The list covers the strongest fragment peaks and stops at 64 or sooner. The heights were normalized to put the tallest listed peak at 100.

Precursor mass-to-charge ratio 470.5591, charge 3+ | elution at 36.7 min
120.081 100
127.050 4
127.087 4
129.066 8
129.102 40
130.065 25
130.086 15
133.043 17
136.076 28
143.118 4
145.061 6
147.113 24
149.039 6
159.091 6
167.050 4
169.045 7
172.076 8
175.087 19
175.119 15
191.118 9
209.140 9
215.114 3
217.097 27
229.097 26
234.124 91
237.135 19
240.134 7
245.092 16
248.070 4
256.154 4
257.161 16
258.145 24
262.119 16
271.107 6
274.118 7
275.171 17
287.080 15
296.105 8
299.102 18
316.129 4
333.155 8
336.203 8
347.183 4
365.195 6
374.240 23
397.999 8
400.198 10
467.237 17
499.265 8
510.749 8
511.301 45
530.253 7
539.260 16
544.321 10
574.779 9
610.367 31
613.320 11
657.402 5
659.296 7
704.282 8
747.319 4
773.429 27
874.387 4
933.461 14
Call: NFAGSC(+57.02)YVHVQK [99%]
Elemental formula: C62H92N18O18S
Error: -0.2 ppm
Matched intensity: 71%
Bond coverage: 10 of 11
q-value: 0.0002
Protein: Dye-decolorizing peroxidase (dyp, I6Y4U9)
Residues: 171-182
Species: Mycobacterium tuberculosis
Stretches of unproven order: N1-F2
Labelled peaks: 147.113 = y1, 275.171 = y2, 374.240 = y3, 511.301 = y4, 256.154 = y4^2, 610.367 = y5, 773.429 = y6, 933.461 = y7, 467.237 = y7^2, 510.749 = y8^2, 539.260 = y9^2, 574.779 = y10^2, 262.119 = b2, 333.155 = b3, 129.102 = y1-18, 130.086 = y1-17, 257.161 = y2-18, 258.145 = y2-17, 530.253 = y9-18^2, 245.092 = b2-17, 316.129 = b3-17, 234.124 = a2, 127.050 = internal GS-18, 129.066 = internal AG, 145.061 = internal GS, 209.140 = internal VH-28, 237.135 = internal VH, 248.070 = internal SC(+57.02), 336.203 = internal VHV, 365.195 = internal HVQ, 400.198 = internal YVH, 499.265 = internal YVHV, 120.081 = immonium F, 133.043 = immonium C(cam), 136.076 = immonium Y

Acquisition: Taxonomy: Mycobacterium tuberculosis TBR27. Sample details: material: inner membrane domain fraction; medium: Middlebrook 7H9 with OADC. The proteins underwent trypsin digestion. The instrument used was Q Exactive.